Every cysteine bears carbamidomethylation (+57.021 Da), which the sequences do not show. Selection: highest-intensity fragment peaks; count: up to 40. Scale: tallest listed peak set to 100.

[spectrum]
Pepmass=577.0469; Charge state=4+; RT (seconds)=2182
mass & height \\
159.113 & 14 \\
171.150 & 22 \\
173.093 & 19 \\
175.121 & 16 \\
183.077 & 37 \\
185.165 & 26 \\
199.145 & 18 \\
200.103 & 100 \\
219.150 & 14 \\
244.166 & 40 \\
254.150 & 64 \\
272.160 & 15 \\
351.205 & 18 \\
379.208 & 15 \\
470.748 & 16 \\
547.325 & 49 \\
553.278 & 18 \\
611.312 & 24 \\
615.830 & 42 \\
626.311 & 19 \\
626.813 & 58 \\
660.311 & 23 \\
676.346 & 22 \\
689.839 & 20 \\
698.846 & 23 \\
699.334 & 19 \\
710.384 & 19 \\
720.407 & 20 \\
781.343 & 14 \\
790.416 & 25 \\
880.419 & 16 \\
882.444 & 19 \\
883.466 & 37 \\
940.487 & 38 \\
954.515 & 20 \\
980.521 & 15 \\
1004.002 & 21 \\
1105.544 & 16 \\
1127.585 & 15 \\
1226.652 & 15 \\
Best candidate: AQVSGDEVGHVVFGNVVHTEPK (probable, 90%)
Modifications: none | Formula: C101H157N29O33 | Calculated mass: 2304.1499 Da | Intensity explained: 28% | Cleavages seen: 8 of 21 | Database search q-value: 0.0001 | Measured neutral mass: 2304.158 Da | Order taken from the database: A1-Q2, S4-V11, G14-V16, H18-E20, P21-K22
Peak assignments: 183.077 -> b2-NH3+; 200.103 -> b2+; 244.166 -> y2+; 611.312 -> y5+; 710.384 -> y6+; 980.521 -> y9+; 1004.002 -> y19++; 1127.585 -> y10+; 1226.652 -> y11+

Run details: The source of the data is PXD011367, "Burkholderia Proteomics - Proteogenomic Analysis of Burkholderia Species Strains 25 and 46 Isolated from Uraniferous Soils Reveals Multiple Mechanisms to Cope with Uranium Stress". Sample source (organism): Burkholderia sp. H5.7(2011). The sample: strain: SRS-46; genome: SAMN08567954; material: cells; treatment: untreated (no uranium); dose: 0 µM uranium; time: 1 day; medium: 4 M medium with 0.04% yeast extract. Proteins were cut into peptides with trypsin. What were the spectra measured on? Q Exactive.